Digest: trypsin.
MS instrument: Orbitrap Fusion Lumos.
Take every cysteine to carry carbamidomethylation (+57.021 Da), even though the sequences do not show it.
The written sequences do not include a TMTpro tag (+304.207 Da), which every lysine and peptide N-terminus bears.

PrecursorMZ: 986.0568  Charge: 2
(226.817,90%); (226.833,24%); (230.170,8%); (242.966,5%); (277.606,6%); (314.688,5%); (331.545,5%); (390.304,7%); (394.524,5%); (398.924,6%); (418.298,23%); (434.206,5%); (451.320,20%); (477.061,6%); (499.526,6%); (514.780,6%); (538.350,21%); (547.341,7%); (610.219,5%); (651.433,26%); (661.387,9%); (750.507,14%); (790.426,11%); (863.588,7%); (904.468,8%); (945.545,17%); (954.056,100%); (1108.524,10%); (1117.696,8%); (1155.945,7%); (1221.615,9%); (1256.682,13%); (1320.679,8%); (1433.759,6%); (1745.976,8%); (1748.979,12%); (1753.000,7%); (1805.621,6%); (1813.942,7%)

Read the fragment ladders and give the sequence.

The neutral mass calculated from the precursor m/z 986.0568 and charge 2+ is 1970.099 Da.

In the y series, reading runs from the C-terminus and begins at water plus a proton (19.018):
y1 451.320: +432.302 = K(+304.21)
y2 538.350: +87.030 = S
y3 651.433: +113.083 = L/I
y4 750.507: +99.074 = V
y5 863.588: +113.081 = L/I
From the end of the y ladder to the whole peptide (MH+): 1107.52 = an open gap

b ions, from the N-terminus, starting at a proton (1.007):
b1 418.298: +417.291 = L/I with the terminal +304.21
b2 547.341: +129.043 = E
b3 661.387: +114.046 = N
b4 790.426: +129.039 = E
b5 904.468: +114.042 = N
b7 1108.524: +204.056 = a gap, perhaps G + M(+15.99)
b8 1221.615: +113.091 = L/I
b9 1320.679: +99.064 = V
b10 1433.759: +113.080 = L/I
Mass difference, last b ion to MH+ minus H2O: 519.34 = a gap, perhaps K(+304.21) + S

Partial sequence: LENEN[gap 204.056]LVLSK. Leu and Ile weigh the same, so both are written L.

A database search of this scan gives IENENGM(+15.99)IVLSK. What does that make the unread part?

- GM(+15.99): calculated 204.057, observed 204.056
Peptide mass: 1970.100 Da (calculated).

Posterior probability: 99%
Annotated peaks: 390.304: a1; 418.298: b1; 451.320: y1; 538.350: y2; 547.341: b2; 651.433: y3; 661.387: b3; 750.507: y4; 790.426: b4; 863.588: y5; 904.468: b5; 954.056: prec-CH4SO(2+); 1108.524: b7; 1117.696: y8-CH4SO; 1221.615: b8; 1256.682: b9-CH4SO; 1320.679: b9; 1433.759: b10